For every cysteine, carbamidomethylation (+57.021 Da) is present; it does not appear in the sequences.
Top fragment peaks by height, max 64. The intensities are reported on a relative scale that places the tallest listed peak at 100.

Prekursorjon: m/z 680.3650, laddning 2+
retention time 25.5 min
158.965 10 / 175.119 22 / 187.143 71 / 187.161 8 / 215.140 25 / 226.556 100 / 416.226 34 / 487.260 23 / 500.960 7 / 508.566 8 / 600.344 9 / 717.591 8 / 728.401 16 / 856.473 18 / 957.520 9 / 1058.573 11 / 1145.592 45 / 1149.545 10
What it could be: {"TISTTQQLAPGSR": "99%"}
PTMs: none
Error: +0.0 ppm
Cleavages seen: 9 of 12
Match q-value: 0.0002
Source protein: CBS-domain-containing protein (FOMPIDRAFT_1024352, S8E6X9)
Protein positions: 83-95
Neutral mass: 1358.715 Da
Residues the ladder does not order: T1-I2, P10-S12
Explained peaks: y1 at 175.119, y4 at 416.226, y5 at 487.260, y6 at 600.344, y7 at 728.401, y8 at 856.473, y9 at 957.520, y10 at 1058.573, y11 at 1145.592, b2 at 215.140, a2 at 187.143

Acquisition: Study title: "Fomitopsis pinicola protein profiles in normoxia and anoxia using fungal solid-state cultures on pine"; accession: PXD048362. Species: Fomitopsis pinicola. The protease used was trypsin. Spectrometer: Orbitrap Exploris 480.